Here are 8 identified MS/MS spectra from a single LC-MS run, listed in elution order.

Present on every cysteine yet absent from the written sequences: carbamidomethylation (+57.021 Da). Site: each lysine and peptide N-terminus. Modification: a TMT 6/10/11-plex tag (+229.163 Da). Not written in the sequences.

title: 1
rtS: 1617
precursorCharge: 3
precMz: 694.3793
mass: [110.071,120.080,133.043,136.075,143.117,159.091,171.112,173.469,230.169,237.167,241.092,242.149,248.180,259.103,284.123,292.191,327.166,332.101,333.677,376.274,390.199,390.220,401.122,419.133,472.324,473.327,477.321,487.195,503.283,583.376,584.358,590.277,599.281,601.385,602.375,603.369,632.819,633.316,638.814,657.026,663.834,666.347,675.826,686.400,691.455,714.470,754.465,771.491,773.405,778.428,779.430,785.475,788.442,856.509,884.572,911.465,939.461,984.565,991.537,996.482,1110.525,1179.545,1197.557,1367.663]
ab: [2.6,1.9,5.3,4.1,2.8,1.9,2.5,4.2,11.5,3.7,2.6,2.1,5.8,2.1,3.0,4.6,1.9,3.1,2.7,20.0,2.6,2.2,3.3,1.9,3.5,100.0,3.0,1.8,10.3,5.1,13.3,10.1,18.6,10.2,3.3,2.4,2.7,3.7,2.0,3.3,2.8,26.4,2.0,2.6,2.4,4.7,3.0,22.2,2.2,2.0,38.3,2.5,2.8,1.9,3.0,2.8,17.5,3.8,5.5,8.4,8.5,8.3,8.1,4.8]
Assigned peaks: 376.274 y1+, 473.327 y2+, 237.167 y2++, 601.385 y3+, 714.470 y4+, 771.491 y5+, 884.572 y6+, 390.199 b1+, 503.283 b2+, 666.347 b3+, 779.430 b4+, 939.461 b5+, 996.482 b6+, 1110.525 b7+, 1197.557 b8+, 1367.663 b10+, 583.376 y3-H2O+, 584.358 y3-NH3+, 754.465 y5-NH3+, 1179.545 b8-H2O+, 911.465 a5+, 143.117 internal-LG-CO, 171.112 internal-LG, 241.092 internal-GNS-H2O, 242.149 internal-LQ, 259.103 internal-GNS, 332.101 internal-CGN, 419.133 internal-CGNS, 133.043 imm(C(cam)), 136.075 imm(Y), 230.169 whole tag
Peptide matches: {"CIYLCGNSLGLQPK": "99%"}
Intensity explained: 75%
Organism: Chaetomium thermophilum

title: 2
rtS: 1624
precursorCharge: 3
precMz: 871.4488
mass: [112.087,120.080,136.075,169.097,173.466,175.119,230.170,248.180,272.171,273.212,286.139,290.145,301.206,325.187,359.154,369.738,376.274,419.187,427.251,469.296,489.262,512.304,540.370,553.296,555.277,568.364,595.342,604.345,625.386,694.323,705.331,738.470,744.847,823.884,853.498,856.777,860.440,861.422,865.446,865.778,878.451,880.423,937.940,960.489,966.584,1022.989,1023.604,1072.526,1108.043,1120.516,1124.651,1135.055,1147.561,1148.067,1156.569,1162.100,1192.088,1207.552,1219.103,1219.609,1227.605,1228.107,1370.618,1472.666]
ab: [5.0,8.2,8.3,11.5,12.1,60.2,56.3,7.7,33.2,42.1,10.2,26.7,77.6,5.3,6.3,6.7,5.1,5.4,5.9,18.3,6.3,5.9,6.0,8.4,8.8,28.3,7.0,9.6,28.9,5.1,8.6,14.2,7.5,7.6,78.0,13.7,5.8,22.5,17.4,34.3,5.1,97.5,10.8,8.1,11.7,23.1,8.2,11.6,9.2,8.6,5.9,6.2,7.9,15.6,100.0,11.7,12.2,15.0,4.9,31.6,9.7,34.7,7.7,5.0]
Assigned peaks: 175.119 y1+, 290.145 y2+, 419.187 y3+, 878.451 y7+, 489.262 y8++, 694.323 y11++, 744.847 y12++, 823.884 y14++, 880.423 y15++, 937.940 y16++, 1022.989 y18++, 1072.526 y19++, 1108.043 y20++, 1156.569 y21++, 301.206 b1+, 469.296 b3+, 568.364 b4+, 625.386 b5+, 738.470 b6+, 853.498 b7+, 966.584 b8+, 1023.604 b9+, 1124.651 b10+, 1162.100 b20++, 1219.609 b21++, 705.331 y5-NH3+, 860.440 y7-H2O+, 861.422 y7-NH3+, 960.489 y8-NH3+, 1120.516 y9-NH3+, 1207.552 y10-NH3+, 1370.618 y11-NH3+, 1147.561 y21-H2O++, 273.212 a1+, 540.370 a4+, 865.446 precursor-H2O+++, 865.778 precursor-NH3+++, 169.097 internal-PA, 286.139 internal-GID, 325.187 internal-PAVG, 553.296 internal-PAVGID, 112.087 imm(R-NH3), 120.080 imm(F), 136.075 imm(Y), 230.170 whole tag, 1148.067 y21-H2O++ isotope
Peptide matches: {"APAVGIDLGTTYSCVGVFREDR": "99%"}
Intensity explained: 84%
Organism: Chaetomium thermophilum

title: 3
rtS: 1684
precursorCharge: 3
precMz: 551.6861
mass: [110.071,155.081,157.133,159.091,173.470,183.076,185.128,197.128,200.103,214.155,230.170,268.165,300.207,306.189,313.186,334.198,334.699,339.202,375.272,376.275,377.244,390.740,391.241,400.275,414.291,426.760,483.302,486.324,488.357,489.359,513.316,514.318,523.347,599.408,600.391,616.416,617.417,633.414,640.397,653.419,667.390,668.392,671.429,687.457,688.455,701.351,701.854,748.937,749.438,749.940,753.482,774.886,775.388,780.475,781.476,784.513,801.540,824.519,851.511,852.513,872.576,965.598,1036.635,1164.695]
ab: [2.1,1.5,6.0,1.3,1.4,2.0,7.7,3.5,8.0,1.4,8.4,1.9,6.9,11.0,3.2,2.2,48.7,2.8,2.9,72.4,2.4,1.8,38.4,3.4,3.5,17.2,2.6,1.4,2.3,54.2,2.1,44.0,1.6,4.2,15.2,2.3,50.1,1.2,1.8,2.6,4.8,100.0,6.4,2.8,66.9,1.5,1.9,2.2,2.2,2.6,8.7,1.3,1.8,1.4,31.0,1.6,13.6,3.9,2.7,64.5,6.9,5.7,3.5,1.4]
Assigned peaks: 376.275 y1+, 489.359 y2+, 617.417 y3+, 688.455 y4+, 801.540 y5+, 872.576 y6+, 400.275 b2+, 514.318 b3+, 668.392 b5+, 781.476 b6+, 852.513 b7+, 965.598 b8+, 1036.635 b9+, 1164.695 b10+, 599.408 y3-H2O+, 600.391 y3-NH3+, 671.429 y4-NH3+, 784.513 y5-NH3+, 486.324 a3+, 640.397 a5+, 753.482 a6+, 824.519 a7+, 155.081 internal-PG, 157.133 internal-LA-CO, 185.128 internal-LA, 200.103 internal-AQ, 268.165 internal-PGL, 313.186 internal-IAQ, 339.202 internal-PGLA, 230.170 whole tag
Peptide matches: {"GLNPGLAIAQIK": "99%"}
Intensity explained: 76%
Organism: Chaetomium thermophilum

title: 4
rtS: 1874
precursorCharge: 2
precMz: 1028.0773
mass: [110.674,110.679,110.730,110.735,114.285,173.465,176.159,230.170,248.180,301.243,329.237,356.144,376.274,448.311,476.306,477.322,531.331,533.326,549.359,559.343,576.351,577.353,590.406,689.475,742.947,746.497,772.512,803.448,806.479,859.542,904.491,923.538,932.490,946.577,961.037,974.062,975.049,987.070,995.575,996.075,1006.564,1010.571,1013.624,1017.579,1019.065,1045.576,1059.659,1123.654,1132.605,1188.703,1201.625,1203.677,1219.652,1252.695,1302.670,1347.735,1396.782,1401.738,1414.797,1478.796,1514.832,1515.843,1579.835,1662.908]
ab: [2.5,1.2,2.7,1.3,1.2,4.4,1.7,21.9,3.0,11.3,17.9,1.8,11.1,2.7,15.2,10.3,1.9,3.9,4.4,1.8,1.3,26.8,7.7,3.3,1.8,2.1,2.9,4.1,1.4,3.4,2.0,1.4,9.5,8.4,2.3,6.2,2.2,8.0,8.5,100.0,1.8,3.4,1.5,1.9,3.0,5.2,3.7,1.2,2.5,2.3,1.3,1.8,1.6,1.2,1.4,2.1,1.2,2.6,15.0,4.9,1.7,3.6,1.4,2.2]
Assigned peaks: 376.274 y1+, 477.322 y2+, 590.406 y3+, 689.475 y4+, 923.538 y6+, 1010.571 y7+, 1123.654 y8+, 1252.695 y9+, 1478.796 y11+, 1579.835 y12+, 329.237 b1+, 476.306 b2+, 577.353 b3+, 803.448 b5+, 932.490 b6+, 1045.576 b7+, 1132.605 b8+, 772.512 y5-CH4SO+, 859.542 y6-CH4SO+, 946.577 y7-CH4SO+, 1059.659 y8-CH4SO+, 1188.703 y9-CH4SO+, 1414.797 y11-CH4SO+, 1515.843 y12-CH4SO+, 1662.908 y13-CH4SO+, 559.343 b3-H2O+, 1201.625 b9-H2O+, 1302.670 b10-CH4SO+, 1401.738 b11-CH4SO+, 1514.832 b12-CH4SO+, 301.243 a1+, 448.311 a2+, 549.359 a3+, 904.491 a6+, 1017.579 a7+, 996.075 precursor-CH4SO++, 1019.065 precursor-H2O++, 356.144 internal-PEE, 230.170 whole tag
Peptide matches: {"VFTPEEISSM[Oxidation]VLTK": "99%"}
Intensity explained: 83%
Organism: Chaetomium thermophilum

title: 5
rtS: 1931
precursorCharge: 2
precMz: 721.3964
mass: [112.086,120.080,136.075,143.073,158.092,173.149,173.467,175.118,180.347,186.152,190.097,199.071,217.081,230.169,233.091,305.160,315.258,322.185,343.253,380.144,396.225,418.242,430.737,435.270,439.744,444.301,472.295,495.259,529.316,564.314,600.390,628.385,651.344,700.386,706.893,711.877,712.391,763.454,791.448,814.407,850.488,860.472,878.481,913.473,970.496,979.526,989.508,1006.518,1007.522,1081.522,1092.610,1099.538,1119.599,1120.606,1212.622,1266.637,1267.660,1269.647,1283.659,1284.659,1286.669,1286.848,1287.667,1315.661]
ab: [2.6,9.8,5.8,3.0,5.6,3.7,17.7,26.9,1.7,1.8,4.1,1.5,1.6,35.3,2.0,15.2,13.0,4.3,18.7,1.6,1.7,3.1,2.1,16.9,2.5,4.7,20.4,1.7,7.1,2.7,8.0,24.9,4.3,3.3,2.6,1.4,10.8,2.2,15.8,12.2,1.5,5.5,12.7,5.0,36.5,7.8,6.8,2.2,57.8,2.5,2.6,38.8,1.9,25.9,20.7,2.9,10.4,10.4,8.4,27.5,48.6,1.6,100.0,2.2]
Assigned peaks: 175.118 y1+, 322.185 y2+, 435.270 y3+, 564.314 y4+, 651.344 y5+, 814.407 y6+, 913.473 y7+, 970.496 y8+, 1099.538 y9+, 343.253 b1+, 472.295 b2+, 529.316 b3+, 628.385 b4+, 791.448 b5+, 878.481 b6+, 1007.522 b7+, 1120.606 b8+, 158.092 y1-NH3+, 305.160 y2-NH3+, 418.242 y3-NH3+, 1081.522 y9-H2O+, 860.472 b6-H2O+, 989.508 b7-H2O+, 315.258 a1+, 444.301 a2+, 600.390 a4+, 763.454 a5+, 850.488 a6+, 979.526 a7+, 1092.610 a8+, 712.391 precursor-H2O++, 199.071 internal-SE-H2O, 217.081 internal-SE, 380.144 internal-YSE, 112.086 imm(R-NH3), 120.080 imm(F), 136.075 imm(Y), 230.169 whole tag
Peptide matches: {"LEGVYSEIFR": "99%"}
Intensity explained: 63%
Organism: Chaetomium thermophilum

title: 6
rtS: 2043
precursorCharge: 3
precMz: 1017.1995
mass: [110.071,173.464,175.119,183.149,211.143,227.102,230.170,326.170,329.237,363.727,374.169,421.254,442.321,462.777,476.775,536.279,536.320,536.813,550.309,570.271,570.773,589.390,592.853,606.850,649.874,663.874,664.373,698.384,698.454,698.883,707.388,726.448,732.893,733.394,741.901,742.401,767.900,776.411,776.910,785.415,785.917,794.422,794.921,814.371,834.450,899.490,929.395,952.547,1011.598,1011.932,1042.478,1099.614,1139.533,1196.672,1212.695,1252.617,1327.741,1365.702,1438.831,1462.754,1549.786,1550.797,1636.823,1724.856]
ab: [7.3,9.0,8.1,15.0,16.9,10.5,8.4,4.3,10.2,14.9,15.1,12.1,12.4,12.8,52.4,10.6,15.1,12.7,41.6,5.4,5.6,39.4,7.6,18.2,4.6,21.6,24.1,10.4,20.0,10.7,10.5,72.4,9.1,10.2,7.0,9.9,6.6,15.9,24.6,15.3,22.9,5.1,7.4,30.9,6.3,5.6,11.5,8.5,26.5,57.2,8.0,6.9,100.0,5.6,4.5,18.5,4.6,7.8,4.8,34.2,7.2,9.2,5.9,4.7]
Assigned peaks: 175.119 y1+, 421.254 y3+, 536.279 y4+, 814.371 y6+, 929.395 y7+, 1042.478 y8+, 1139.533 y9+, 570.271 y9++, 1252.617 y10+, 1365.702 y11+, 1462.754 y12+, 1549.786 y13+, 1636.823 y14+, 329.237 b1+, 442.321 b2+, 589.390 b3+, 726.448 b4+, 363.727 b4++, 952.547 b6+, 476.775 b6++, 1099.614 b7+, 550.309 b7++, 1212.695 b8+, 606.850 b8++, 663.874 b9++, 707.388 b10++, 794.422 b12++, 899.490 b14++, 698.384 b10-H2O++, 741.901 b11-H2O++, 785.415 b12-H2O++, 698.454 a4+, 183.149 internal-PI-CO, 211.143 internal-PI, 227.102 internal-PE, 326.170 internal-PLD, 374.169 internal-PEF, 110.071 imm(H), 230.170 whole tag, 570.773 y9++ isotope, 664.373 b9++ isotope, 698.883 b10-H2O++ isotope, 742.401 b11-H2O++ isotope, 785.917 b12-H2O++ isotope, 794.921 b12++ isotope, 1550.797 y13+ isotope
Peptide matches: {"VIFHPEFLNSSSPILPLDYDDFVR": "99%"}
Intensity explained: 77%
Organism: Chaetomium thermophilum

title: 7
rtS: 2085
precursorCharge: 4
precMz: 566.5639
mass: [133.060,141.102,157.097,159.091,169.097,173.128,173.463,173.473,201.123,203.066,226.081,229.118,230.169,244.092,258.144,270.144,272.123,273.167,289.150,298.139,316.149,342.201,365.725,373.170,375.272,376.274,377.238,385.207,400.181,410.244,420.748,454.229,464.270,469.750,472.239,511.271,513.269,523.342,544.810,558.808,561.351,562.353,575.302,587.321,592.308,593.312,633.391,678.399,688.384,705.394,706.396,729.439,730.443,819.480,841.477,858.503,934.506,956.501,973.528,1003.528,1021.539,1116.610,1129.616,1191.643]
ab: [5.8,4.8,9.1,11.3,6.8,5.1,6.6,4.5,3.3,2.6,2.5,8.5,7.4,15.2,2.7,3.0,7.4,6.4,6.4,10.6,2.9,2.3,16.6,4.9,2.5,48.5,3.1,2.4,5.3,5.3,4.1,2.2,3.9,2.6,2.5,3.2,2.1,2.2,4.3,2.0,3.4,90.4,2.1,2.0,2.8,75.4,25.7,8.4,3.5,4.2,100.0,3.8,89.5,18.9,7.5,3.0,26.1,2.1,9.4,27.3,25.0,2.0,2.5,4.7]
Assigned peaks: 376.274 y1+, 562.353 y2+, 633.391 y3+, 730.443 y4+, 365.725 y4++, 858.503 y5+, 973.528 y6+, 1129.616 y8+, 377.238 b1+, 464.270 b2+, 593.312 b3+, 706.396 b4+, 819.480 b5+, 934.506 b6+, 1021.539 b7+, 1191.643 b9+, 273.167 y2-NH3++, 841.477 y5-NH3+, 956.501 y6-NH3+, 575.302 b3-H2O+, 688.384 b4-H2O+, 1003.528 b7-H2O+, 1116.610 b8-H2O+, 678.399 a4+, 141.102 internal-PA-CO, 157.097 internal-GV, 169.097 internal-PA, 173.128 internal-SI-CO, 201.123 internal-SI, 203.066 internal-DS, 229.118 internal-LD, 244.092 internal-DQ, 258.144 internal-SIG, 272.123 internal-GVD, 298.139 internal-LDS-H2O, 316.149 internal-LDS, 342.201 internal-ILD, 373.170 internal-DSIG, 385.207 internal-IGVD, 400.181 internal-GVDQ, 159.091 imm(W), 230.169 whole tag
Peptide matches: {"FSEILDSIGVDQPAWK": "99%"}
Intensity explained: 90%
Organism: Chaetomium thermophilum

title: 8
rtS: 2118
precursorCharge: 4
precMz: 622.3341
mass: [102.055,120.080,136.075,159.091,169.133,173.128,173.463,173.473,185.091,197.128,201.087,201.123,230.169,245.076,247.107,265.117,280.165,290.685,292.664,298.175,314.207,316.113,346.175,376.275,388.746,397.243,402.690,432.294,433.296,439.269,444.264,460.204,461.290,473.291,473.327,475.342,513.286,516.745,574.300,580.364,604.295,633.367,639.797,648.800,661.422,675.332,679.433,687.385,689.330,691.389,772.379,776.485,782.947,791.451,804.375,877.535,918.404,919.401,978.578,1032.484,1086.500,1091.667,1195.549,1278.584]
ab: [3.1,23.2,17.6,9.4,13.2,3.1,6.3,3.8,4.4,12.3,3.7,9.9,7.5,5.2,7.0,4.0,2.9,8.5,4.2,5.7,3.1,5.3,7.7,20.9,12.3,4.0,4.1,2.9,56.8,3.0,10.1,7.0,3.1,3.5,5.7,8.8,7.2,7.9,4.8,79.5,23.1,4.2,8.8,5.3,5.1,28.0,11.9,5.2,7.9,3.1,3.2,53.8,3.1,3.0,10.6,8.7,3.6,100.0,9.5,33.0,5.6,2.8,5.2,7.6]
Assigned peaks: 376.275 y1+, 433.296 y2+, 580.364 y3+, 290.685 y3++, 679.433 y4+, 776.485 y5+, 388.746 y5++, 877.535 y6+, 439.269 y6++, 978.578 y7+, 1091.667 y8+, 444.264 b2+, 604.295 b3+, 675.332 b4+, 804.375 b5+, 919.401 b6+, 1032.484 b7+, 1195.549 b8+, 661.422 y4-H2O+, 1278.584 b9-H2O+, 169.133 internal-PV-CO, 173.128 internal-TV-CO, 197.128 internal-PV, 201.087 internal-AE, 201.123 internal-TV, 245.076 internal-ED, 247.107 internal-YT-H2O, 265.117 internal-YT, 280.165 internal-TPV-H2O, 298.175 internal-TPV, 314.207 internal-TVL, 316.113 internal-AED, 102.055 imm(E), 120.080 imm(F), 136.075 imm(Y), 230.169 whole tag
Peptide matches: {"DVCAEDIYTVLTTPVFGK": "99%"}
Intensity explained: 81%
Organism: Chaetomium thermophilum

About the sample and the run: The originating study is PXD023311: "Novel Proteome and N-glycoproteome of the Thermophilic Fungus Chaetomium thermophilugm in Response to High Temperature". The sample material stems from Thermochaetoides thermophila. Experimental condition: strain: CGMCC 3.17990; material: mycelium; medium: CCM medium; time: 3 days growth; temperature: 30, 50 and 55 °C mixed in one TMT set; fraction: 10. Proteins were digested with trypsin. Note that the data were acquired on Q Exactive Plus with HCD fragmentation.